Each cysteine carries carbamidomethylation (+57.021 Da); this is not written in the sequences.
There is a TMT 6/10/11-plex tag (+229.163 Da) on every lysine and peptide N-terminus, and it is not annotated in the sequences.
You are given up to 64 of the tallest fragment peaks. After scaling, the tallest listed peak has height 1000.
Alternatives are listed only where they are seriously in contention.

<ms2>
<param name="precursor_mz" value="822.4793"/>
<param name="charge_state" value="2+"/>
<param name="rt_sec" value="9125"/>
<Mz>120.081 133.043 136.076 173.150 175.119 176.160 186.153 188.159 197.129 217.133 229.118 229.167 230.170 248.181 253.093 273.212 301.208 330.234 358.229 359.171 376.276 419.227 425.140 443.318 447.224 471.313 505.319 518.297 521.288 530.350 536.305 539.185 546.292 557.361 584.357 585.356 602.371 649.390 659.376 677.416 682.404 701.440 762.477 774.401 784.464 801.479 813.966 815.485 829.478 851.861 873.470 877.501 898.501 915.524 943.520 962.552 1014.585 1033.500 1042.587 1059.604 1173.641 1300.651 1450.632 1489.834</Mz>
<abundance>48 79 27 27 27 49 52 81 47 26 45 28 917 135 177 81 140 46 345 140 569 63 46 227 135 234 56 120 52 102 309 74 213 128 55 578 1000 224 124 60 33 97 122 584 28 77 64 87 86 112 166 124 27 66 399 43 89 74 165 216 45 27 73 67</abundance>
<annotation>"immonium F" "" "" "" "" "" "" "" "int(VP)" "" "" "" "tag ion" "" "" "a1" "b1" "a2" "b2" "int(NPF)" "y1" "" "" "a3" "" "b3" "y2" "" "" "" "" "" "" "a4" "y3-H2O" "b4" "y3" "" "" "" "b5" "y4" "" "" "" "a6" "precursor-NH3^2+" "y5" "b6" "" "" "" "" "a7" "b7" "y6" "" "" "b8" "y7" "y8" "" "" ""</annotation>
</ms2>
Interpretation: AGINPFNVPEK (very high)
Mods: only the fixed ones | Formula: C70[13C]8H124N16[15N]2O20 | Monoisotopic mass: 1642.9448 Da | Share of listed intensity explained: 61% | Backbone bonds with an ion: 10 of 10 | Protein match: Proto-oncogene c-Rel (REL, Q04864) | Residues: 125-135 | Organism: Homo sapiens | Neutral mass: 1642.944 Da | Order not shown by the fragments: none

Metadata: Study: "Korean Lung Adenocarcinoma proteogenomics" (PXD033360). This sample is of Homo sapiens origin. Sample details: material: lung tissue; clinical group: never-smoker lung adenocarcinoma without EGFR or ALK alteration; extract: tryptic peptides, high-pH reversed-phase fraction, global proteome; fraction: 14. The peptides result from digestion with trypsin. Instrument: Q Exactive; fragmentation: HCD.